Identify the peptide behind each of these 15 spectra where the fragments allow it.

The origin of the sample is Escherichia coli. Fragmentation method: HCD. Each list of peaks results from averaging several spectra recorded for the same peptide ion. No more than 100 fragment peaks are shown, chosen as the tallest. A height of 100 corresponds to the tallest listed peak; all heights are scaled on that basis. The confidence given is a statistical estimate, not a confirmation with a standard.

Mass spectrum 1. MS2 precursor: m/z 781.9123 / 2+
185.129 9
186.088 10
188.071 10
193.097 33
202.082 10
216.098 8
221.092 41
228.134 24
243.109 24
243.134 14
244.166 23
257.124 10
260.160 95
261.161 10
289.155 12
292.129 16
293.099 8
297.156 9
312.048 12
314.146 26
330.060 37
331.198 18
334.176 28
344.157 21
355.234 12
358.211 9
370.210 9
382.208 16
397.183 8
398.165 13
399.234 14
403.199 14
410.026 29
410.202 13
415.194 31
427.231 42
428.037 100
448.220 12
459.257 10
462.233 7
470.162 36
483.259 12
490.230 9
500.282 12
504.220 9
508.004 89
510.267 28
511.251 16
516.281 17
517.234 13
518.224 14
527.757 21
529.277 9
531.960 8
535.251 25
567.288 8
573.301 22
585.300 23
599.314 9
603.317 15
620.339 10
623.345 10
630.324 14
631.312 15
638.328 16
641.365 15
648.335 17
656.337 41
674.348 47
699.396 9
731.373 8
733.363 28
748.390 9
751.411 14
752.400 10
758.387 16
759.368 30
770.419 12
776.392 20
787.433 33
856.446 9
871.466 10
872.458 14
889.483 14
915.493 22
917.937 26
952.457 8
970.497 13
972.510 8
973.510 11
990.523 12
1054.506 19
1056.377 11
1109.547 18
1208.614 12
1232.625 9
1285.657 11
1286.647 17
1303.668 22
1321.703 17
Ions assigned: y2 = 260.160; y7 = 674.348; y7-18 = 656.337; b2 = 221.092; y8 = 787.433; a2 = 193.097; b8-17 = 759.368; b3 = 334.176; int. GGQA = 314.146; b5 = 535.251; int. GGQ = 243.109; y6 = 573.301; b14 = 1303.668; y10 = 915.493; int. TGGQ = 344.157; b8 = 776.392; y3 = 331.198; b6 = 648.335; y5 = 516.281; b14-17 = 1286.647; b8-18 = 758.387; b6-17 = 631.312; b6-18 = 630.324; b9-17 = 872.458; b5-17 = 518.224; y2-17 = 243.134; b9 = 889.483; int. LGAL = 355.234; b10 = 990.523; b4 = 448.220; b10-17 = 973.510; b14-18 = 1285.657; y2 isotope = 261.161; b9-18 = 871.466; int. GQA = 257.124; y4 = 459.257; a6 = 620.339; b13 = 1232.625; a8 = 748.390; int. GQAL = 370.210; b10-18 = 972.510; int. TGG = 216.098
Putative peptide: GYINSLGALTGGQALQ - 99%

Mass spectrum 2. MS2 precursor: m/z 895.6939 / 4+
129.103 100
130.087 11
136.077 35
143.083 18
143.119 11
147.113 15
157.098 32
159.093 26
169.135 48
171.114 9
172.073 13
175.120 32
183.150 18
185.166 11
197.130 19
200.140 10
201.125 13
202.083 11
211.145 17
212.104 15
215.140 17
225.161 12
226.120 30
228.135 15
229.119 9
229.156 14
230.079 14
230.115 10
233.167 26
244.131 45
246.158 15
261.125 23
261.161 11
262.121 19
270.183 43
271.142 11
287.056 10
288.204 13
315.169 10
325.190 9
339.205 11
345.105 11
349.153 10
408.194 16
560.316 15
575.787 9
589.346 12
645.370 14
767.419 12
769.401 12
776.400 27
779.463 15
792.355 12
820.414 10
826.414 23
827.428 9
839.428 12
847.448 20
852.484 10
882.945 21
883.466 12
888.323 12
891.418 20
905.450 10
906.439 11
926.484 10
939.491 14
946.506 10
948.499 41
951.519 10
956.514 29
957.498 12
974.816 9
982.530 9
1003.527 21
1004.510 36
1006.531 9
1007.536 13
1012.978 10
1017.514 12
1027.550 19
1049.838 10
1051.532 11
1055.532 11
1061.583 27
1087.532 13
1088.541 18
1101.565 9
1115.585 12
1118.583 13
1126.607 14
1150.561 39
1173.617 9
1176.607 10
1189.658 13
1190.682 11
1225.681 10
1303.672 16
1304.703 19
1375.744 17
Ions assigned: a2 = 129.103; b3 = 270.183; y9 = 948.499; b2 = 157.098; y10 = 1061.583; y8 = 847.448; y12 = 1304.703; y13 = 1375.744; y1 = 147.113; y6 = 645.370; y1-17 = 130.087; int. FNS = 349.153; int. ADK = 315.169; y18^2 = 946.506
Putative peptide: GVLFNSGEFN[Deamidated]GLDHEAAFNAIADKLTAMGVGERK - 60% / GVLFNSGEFNGLDHEAAFN[Deamidated]AIADKLTAMGVGERK - 15% / GVLFN[Deamidated]SGEFNGLDHEAAFNAIADKLTAMGVGERK - 10%

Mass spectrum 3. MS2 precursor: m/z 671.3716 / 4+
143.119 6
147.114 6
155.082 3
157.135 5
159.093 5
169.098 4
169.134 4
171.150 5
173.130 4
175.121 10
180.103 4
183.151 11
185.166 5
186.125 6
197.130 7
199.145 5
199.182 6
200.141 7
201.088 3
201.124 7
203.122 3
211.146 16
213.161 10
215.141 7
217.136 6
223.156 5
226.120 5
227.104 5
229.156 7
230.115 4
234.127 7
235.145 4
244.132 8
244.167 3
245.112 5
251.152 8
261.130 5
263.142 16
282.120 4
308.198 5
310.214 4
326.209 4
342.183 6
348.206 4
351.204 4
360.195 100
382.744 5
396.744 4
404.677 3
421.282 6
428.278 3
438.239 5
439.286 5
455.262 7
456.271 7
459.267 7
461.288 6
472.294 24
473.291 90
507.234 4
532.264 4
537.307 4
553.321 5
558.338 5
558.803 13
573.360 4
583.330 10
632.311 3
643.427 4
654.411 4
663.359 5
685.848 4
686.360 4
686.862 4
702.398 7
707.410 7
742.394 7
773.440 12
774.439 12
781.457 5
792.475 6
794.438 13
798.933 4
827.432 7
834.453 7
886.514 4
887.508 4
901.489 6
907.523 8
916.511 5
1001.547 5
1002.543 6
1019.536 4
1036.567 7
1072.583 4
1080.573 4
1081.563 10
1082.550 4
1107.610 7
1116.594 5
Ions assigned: b21^3 = 773.440; y13^2 = 742.394; y15^2 = 834.453; y1 = 147.114; a2 = 143.119; b8 = 916.511; y2-17 = 261.130; y12^2 2nd isotope = 686.862; y14^2 = 798.933; y12^2 = 685.848; y12^2 isotope = 686.360
Putative peptide: GLFVKELEVALLENRADIAVHSMK - 90%

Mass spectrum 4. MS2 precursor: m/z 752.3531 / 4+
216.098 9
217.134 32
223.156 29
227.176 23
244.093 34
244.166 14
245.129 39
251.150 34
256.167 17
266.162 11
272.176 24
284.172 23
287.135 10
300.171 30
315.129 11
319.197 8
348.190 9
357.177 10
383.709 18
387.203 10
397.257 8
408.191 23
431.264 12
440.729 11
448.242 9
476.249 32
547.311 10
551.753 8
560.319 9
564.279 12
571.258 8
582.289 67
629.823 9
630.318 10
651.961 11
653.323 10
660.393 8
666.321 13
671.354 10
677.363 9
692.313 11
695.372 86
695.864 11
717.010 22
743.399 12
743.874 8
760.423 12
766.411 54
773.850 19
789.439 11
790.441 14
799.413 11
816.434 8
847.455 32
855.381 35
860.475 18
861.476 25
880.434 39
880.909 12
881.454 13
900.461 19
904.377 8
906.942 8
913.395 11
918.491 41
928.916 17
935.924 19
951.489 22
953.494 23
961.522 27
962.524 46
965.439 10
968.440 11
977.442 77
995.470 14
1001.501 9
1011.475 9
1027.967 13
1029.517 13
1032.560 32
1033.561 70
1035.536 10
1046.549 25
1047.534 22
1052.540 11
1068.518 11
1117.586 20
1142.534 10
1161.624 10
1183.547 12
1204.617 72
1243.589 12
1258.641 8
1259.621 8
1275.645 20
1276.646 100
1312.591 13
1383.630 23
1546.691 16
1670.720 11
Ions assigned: b6 = 695.372; y15^2 = 977.442; b5 = 582.289; b7 = 766.411; y13^2 = 855.381; b2 = 251.150; a2 = 223.156; y2 = 284.172; int. PFY = 408.191; y7 = 953.494; y11 = 1383.630; y12^2 = 773.850; b7^2 = 383.709; y14^2 = 928.916; y12 = 1546.691; y10 = 1312.591; y16^2 = 1027.967; y9 = 1183.547; b5-18 = 564.279; y8 = 1068.518; y11^2 = 692.313; y15-18^2 = 968.440; y2-18 = 266.162; y15^3 = 651.961; y6-17 = 799.413; y5-17 = 671.354; b6^2 = 348.190; y4 = 560.319; b6-18 = 677.363; y3 = 397.257; y6 = 816.434; int. PFYY = 571.258
Putative peptide: HITTEIAN[Deamidated]ATPFYYAEDDHQQYLHK - 99%

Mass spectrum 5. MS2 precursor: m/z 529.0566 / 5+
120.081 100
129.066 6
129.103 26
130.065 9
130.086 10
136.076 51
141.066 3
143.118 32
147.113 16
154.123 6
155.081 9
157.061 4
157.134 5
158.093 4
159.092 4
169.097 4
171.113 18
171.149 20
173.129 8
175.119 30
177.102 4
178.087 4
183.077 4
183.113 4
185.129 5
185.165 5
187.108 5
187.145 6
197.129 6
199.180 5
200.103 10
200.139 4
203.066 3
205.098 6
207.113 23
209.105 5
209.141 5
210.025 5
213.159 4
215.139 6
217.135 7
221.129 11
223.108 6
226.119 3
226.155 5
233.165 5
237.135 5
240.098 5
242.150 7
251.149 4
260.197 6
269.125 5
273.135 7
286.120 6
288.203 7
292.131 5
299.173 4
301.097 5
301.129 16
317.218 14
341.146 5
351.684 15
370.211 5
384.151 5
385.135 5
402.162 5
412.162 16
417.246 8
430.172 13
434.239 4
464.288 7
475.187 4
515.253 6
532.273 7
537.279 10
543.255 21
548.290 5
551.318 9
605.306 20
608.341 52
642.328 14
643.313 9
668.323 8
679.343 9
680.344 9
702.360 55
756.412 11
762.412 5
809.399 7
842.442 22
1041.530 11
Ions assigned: Imm-F = 120.081; y6 = 702.360; Imm-Y = 136.076; y1 = 175.119; b4 = 543.255; y5 = 605.306; b3-18 = 412.162; b2 = 301.129; y6^2 = 351.684; b5 = 642.328; b3 = 430.172; y3 = 417.246; a2 = 273.135; a4 = 515.253; int. PGM = 286.120; y4 = 548.290; int. PDQ = 341.146; y1-17 = 158.093
Putative peptide: HYEIVFMVHPDQSEQVPGMIER - 90%

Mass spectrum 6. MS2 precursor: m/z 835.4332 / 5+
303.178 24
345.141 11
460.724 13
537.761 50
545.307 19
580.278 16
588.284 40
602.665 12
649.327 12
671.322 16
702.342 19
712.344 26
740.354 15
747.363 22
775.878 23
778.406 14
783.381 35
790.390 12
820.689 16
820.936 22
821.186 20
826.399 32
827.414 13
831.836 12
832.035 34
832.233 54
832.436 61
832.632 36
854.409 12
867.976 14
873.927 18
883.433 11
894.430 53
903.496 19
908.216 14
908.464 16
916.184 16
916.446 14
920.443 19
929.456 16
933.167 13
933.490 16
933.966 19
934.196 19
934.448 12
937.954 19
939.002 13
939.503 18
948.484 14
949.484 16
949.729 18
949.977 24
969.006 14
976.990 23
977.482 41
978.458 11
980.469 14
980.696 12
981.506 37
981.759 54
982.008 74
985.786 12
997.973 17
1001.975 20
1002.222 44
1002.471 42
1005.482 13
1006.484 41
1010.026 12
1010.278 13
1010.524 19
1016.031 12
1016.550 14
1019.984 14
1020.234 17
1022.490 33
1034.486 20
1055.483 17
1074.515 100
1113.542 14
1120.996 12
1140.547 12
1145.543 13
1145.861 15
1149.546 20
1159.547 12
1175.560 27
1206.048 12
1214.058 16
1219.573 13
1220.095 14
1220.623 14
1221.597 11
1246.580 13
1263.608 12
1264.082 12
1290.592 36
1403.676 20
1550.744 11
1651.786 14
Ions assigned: precursor-17^5 2nd isotope = 832.436; precursor-17^5 isotope = 832.233; y7 = 894.430; y17^2 = 1006.484; precursor-17^5 3rd isotope = 832.632; precursor-17^5 = 832.035; y8 = 1022.490; y2 = 303.178; y6 = 747.363; y4 = 545.307; b17^2 = 903.496; y16^2 = 937.954; y15^2 = 873.927; y17-17^2 = 997.973; y9^2 = 580.278; y17^3 = 671.322; b16^2 = 867.976; b20-17^2 = 1016.550; y19^2 = 1113.542; y22^2 = 1220.095; y10 = 1246.580; precursor-18^5 = 831.836; y20-17^2 = 1140.547; y9 = 1159.547; b17^3 = 602.665
Putative peptide: HLKTLQALRNC[Carbamidomethyl]GSLAAAAATLHQTQSALSHQFSDLEQR - 90%

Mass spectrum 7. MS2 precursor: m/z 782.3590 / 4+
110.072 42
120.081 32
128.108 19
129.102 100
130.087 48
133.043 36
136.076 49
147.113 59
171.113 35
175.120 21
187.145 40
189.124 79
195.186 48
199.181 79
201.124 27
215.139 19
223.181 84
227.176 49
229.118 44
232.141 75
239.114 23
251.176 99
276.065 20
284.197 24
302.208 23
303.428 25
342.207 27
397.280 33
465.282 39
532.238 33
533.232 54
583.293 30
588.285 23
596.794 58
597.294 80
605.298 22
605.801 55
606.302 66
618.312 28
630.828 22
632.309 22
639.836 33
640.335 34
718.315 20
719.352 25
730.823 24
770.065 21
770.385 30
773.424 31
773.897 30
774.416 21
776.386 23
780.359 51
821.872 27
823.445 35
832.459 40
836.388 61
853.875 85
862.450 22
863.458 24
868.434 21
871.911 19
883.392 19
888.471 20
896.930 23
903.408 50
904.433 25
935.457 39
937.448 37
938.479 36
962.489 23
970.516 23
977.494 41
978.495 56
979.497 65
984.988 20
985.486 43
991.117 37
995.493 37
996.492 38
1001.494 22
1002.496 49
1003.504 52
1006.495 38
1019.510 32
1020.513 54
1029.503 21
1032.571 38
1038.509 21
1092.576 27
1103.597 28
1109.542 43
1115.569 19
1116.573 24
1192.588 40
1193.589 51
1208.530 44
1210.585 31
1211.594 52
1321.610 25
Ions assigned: a2 = 129.102; y16^2 = 853.875; y2 = 232.141; y8 = 836.388; y5 = 533.232; y15^2 = 780.359; y17^2 = 903.408; Imm-Y = 136.076; b11 = 1208.530; Imm-H = 110.072; y9 = 935.457; y10 = 1006.495; y26^3 = 937.448; Imm-C(cam) = 133.043; Imm-F = 120.081; y16-64^2 = 821.872; b12 = 1321.610; int. ALV = 284.197; y14^2 = 730.823; y6 = 632.309; y1 = 175.120
Putative peptide: GVC[Carbamidomethyl]DLADKYDALVM[Oxidation]VDDSHAVGFVGEN[Deamidated]GR - 99%

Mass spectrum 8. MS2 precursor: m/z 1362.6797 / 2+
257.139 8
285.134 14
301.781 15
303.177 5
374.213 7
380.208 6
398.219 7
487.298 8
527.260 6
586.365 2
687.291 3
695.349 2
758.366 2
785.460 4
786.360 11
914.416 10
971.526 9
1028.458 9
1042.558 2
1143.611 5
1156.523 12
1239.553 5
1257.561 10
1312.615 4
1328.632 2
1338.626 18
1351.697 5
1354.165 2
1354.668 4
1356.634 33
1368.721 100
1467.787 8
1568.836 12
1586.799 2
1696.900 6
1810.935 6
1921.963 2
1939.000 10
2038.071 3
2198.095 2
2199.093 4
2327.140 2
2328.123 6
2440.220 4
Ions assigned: y13 = 1368.721; b11 = 1356.634; b11-18 = 1338.626; b2 = 285.134; y15 = 1568.836; b9 = 1156.523; b6 = 786.360; b7 = 914.416; b10 = 1257.561; y18 = 1939.000; b8 = 1028.458; y9 = 971.526; y4 = 487.298; a2 = 257.139; y14 = 1467.787; y3 = 374.213; b3 = 398.219; b4 = 527.260; y16 = 1696.900; y17 = 1810.935; b3-18 = 380.208; y21 isotope = 2328.123; y11 = 1143.611; y2 = 303.177; y13-17 = 1351.697; b10-18 = 1239.553; y7 = 785.460; precursor-17^2 isotope = 1354.668; y20 isotope = 2199.093; y22 = 2440.220; y19 = 2038.071; b5 = 687.291; y10 = 1042.558; y21 = 2327.140; y20 = 2198.095; y5 = 586.365; a6 = 758.366; precursor-17^2 = 1354.165; a11 = 1328.632
Putative peptide: HFIEC[Carbamidomethyl]VQNQTVPQTAGEQAVLAQR - 99%

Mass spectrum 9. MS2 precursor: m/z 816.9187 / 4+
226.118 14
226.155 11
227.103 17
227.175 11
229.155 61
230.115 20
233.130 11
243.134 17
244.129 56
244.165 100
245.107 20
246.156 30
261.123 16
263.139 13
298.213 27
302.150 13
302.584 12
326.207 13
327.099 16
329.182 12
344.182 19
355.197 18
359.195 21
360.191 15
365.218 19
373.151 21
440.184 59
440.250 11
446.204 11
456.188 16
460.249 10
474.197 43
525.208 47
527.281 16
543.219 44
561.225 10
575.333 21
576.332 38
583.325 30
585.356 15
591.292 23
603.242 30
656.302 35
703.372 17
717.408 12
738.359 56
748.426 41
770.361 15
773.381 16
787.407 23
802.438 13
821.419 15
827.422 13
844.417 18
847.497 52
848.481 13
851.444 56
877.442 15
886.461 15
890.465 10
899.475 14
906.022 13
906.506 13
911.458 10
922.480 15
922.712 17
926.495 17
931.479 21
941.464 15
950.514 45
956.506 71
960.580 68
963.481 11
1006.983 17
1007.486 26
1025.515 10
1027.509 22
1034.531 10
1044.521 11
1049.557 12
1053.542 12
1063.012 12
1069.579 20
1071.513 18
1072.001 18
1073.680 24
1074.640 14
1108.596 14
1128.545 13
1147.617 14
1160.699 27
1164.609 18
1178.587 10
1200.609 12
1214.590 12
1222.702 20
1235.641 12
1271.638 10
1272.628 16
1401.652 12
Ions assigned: y2 = 244.165; y9 = 956.506; y10 = 1069.579; y3-18 = 355.197; b9-18 = 926.495; y8 = 899.475; y11 = 1200.609; y13-17 = 1401.652; y2-18 = 226.155; y12 = 1271.638
Putative peptide: GLPYISVLTDPTMGGVSASFAMLGDLNIAEPK - 60%

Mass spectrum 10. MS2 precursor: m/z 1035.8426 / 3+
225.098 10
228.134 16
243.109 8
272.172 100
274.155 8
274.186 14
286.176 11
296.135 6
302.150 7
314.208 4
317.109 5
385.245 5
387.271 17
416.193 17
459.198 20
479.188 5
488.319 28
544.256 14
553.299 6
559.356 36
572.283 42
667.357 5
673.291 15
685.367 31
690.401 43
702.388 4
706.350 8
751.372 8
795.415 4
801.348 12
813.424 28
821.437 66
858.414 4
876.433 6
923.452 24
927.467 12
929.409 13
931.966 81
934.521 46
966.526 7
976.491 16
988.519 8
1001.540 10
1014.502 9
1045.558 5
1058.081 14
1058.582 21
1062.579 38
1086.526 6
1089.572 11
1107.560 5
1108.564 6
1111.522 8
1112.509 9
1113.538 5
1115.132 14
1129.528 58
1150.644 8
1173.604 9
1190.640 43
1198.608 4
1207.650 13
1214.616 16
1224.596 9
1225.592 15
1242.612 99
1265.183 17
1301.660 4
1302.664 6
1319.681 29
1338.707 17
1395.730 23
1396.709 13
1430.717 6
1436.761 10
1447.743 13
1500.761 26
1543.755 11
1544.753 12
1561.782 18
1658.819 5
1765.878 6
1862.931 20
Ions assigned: b11 = 1242.612; y7 = 821.437; b10 = 1129.528; y8 = 934.521; y6 = 690.401; y10 = 1190.640; b5 = 572.283; y9 = 1062.579; y5 = 559.356; b6 = 685.367; y11 = 1319.681; y4 = 488.319; b7 = 813.424; y16-18^2 = 923.452; b4 = 459.198; y3 = 387.271; a11 = 1214.616; b11-17 = 1225.592; y2 = 274.186; y12 = 1447.743; b8 = 927.467; y13-18 = 1544.753; int. ATL = 286.176; b14 = 1543.755; b2 = 225.098; b9 = 1014.502; y10-17 = 1173.604; b11-18 = 1224.596; b10-17 = 1112.509; int. QN = 243.109; b10-18 = 1111.522; int. PGF = 302.150; b3 = 296.135; y11-17 = 1302.664; y12-17 = 1430.717; y9-17 = 1045.558; int. NSD = 317.109; int. ATLV = 385.245; b6-18 = 667.357; int. TLV = 314.208; y11-18 = 1301.660; b7-18 = 795.415
Putative peptide: HSAYILQNSDLPGFN[Deamidated]QEQQLMMATLVR - 99%

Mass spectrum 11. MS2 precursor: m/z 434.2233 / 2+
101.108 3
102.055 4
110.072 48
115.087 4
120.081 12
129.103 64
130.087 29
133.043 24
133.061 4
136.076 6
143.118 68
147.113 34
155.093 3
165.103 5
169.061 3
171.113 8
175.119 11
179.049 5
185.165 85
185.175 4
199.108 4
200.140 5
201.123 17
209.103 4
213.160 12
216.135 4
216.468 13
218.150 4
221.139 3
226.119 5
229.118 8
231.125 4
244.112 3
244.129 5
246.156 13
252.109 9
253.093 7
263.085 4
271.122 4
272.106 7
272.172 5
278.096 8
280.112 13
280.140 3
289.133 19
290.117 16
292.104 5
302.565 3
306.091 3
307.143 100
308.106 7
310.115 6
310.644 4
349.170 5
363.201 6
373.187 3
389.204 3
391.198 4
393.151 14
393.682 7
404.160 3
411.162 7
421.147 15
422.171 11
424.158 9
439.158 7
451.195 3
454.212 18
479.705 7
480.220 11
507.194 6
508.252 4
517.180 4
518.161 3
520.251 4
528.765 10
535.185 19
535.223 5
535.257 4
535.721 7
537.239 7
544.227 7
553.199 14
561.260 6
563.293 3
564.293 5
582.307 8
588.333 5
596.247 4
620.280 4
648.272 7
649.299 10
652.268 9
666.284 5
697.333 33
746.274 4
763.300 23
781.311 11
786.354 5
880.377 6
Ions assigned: y2 = 307.143; a2 = 143.118; y1-18 = 129.103; y1 = 147.113; y5 = 697.333; y1-17 = 130.087; Imm-C(cam) = 133.043; y2-18 = 289.133; y3 = 454.212; y2-17 = 290.117; Imm-F = 120.081; b2 = 171.113; y4 = 582.307; y4-18 = 564.293; y5^2 = 349.170; b4-17^2 = 199.108; int. DKF = 391.198; Imm-K = 101.108
Putative peptide: GIDKFC[Carbamidomethyl]K - 99%

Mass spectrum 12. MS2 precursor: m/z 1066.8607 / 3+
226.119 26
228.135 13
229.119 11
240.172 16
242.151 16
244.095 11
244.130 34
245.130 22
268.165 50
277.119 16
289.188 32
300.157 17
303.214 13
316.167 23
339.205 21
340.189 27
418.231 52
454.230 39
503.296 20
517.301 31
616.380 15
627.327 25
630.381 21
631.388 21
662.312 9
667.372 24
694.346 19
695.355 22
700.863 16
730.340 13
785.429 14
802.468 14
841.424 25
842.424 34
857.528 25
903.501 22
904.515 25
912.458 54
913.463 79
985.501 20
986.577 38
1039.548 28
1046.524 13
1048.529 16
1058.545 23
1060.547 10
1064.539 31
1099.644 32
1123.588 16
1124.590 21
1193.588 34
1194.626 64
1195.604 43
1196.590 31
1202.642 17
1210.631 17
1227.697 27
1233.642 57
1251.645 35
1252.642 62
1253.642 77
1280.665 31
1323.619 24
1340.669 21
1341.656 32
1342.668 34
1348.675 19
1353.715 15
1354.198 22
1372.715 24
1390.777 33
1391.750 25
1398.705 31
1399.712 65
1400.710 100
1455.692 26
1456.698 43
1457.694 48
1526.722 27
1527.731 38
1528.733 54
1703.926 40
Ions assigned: y8 = 986.577; y20^2 = 1251.645; y11 = 1390.777; y9 = 1099.644; y16^2 = 1039.548; b26^2 = 1526.722; y10 = 1227.697; y7 = 857.528; y11-18 = 1372.715; y22^2 isotope = 1354.198; y4 = 503.296; b23^2 = 1348.675; y22^2 = 1353.715; y5 = 616.380; y2 = 303.214
Putative peptide: GTSSC[Carbamidomethyl]FGDTAHQWLFLYQLEQLLAERK - 90%

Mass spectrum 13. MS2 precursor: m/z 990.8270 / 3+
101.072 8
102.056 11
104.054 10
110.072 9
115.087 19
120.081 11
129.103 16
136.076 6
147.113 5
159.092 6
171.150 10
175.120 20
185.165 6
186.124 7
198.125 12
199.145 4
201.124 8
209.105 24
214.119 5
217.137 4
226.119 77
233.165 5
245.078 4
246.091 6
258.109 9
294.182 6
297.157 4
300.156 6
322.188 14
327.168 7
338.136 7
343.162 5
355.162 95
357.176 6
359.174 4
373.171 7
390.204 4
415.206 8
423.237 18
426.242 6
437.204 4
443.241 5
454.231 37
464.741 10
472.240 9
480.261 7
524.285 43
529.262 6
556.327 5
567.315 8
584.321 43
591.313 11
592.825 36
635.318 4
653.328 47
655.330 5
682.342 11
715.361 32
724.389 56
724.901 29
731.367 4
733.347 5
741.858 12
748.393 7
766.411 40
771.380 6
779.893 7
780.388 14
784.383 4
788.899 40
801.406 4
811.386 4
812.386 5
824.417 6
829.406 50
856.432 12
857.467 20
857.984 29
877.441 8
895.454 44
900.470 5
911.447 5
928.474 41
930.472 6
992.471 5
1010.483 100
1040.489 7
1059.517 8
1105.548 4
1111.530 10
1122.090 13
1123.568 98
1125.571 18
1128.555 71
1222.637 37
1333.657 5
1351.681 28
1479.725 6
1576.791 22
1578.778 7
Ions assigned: y8 = 1010.483; y9 = 1123.568; int. PQE = 355.162; y5 = 653.328; y7 = 895.454; y4 = 524.285; y13^2 = 788.899; y6 = 766.411; int. PQEV = 454.231; y10 = 1222.637; y11 = 1351.681; y13 = 1576.791; y1 = 175.120; y3 = 423.237; y2 = 322.188; y13-17^2 = 780.388; Imm-F = 120.081; Imm-E = 102.056; int. PQEVID = 682.342; Imm-M = 104.054; Imm-H = 110.072; y7-18 = 877.441; int. PQEVI = 567.315; Imm-Q = 101.072; y5^2 = 327.168; y13-18^2 = 779.893; y12 = 1479.725; int. QEV = 357.176; int. VEA = 300.156; Imm-Y = 136.076; y14^2 = 824.417; y8-18 = 992.471; y11-18 = 1333.657; y12-18^2 = 731.367; b14-18^2 = 801.406; y9-18 = 1105.548; int. APQ = 297.157; y5-18 = 635.318
Putative peptide: HKAHYVLMN[Deamidated]VEAPQEVIDELETTFR - 95%

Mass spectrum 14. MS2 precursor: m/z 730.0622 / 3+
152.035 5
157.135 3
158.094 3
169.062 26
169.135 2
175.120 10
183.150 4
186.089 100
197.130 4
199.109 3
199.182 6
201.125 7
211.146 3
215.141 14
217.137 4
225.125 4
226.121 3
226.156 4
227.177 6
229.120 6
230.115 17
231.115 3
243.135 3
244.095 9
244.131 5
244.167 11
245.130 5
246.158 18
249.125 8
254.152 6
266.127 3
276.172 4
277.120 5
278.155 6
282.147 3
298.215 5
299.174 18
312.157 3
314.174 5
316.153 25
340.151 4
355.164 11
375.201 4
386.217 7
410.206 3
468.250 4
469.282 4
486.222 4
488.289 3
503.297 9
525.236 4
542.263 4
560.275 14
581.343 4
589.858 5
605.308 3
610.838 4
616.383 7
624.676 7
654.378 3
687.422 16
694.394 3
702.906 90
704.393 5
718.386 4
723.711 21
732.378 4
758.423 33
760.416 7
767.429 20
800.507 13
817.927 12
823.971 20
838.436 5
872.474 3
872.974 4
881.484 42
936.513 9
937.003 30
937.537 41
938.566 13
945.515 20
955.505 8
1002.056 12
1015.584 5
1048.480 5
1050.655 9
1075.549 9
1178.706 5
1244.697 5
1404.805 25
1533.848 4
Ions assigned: b2 = 186.089; y12^2 = 702.906; y15^2 = 881.484; y13-18^2 = 758.423; y16-17^2 = 937.003; b2-17 = 169.062; y12 = 1404.805; y13^2 = 767.429; y16^2 = 945.515; y14^2 = 823.971; y2 = 246.158; b3 = 299.174; y6 = 687.422; int. IE-28 = 215.141; y7 = 800.507; y17^2 = 1002.056; int. PEQ = 355.164; y1 = 175.120; y9 = 1050.655; y16-18^2 = 936.513; int. QD = 244.095; y4 = 503.297; int. DI-28 = 201.125; y5 = 616.383; int. DI = 229.120; y10 = 1178.706; y10^2 = 589.858; int. LAI = 298.215; y3 = 375.201; int. QDIE = 486.222; y8^2 = 469.282; y15-17^2 = 872.974; int. PEQIHL = 718.386; b5 = 542.263; int. IE-18 = 225.125; int. PEQI = 468.250; y13 = 1533.848; b5-17 = 525.236; y10-17^2 = 581.343; b4-17 = 410.206; y11^2 = 654.378; int. PEQIH = 605.308; y12-17^2 = 694.394; int. IE = 243.135; a2 = 158.094; y15-18^2 = 872.474; b3-17 = 282.147
Putative peptide: GQIQDIEPEQIHLAIKEAR - 99%

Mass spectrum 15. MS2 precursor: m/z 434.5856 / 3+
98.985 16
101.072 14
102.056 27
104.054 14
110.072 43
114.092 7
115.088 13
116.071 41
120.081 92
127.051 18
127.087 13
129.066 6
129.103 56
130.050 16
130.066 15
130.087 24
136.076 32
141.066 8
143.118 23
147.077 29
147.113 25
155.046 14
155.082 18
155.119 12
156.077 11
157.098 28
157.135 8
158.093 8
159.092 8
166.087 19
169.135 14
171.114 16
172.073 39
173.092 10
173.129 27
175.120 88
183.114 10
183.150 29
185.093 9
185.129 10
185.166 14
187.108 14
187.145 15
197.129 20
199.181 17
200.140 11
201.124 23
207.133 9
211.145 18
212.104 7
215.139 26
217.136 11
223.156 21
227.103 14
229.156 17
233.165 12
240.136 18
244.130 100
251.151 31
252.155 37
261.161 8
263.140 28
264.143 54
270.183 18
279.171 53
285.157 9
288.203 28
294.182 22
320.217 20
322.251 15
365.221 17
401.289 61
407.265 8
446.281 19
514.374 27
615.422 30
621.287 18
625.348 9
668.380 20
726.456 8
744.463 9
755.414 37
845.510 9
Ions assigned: y1 = 175.120; y3 = 401.289; b2 = 172.073; y5 = 615.422; y2 = 288.203; Imm-E = 102.056; y4 = 514.374; b2-17 = 155.046; b3 = 285.157; y6 = 744.463; y7 = 845.510; y1-17 = 158.093; y6-18 = 726.456
Putative peptide: GNIATTETLLIR - 99%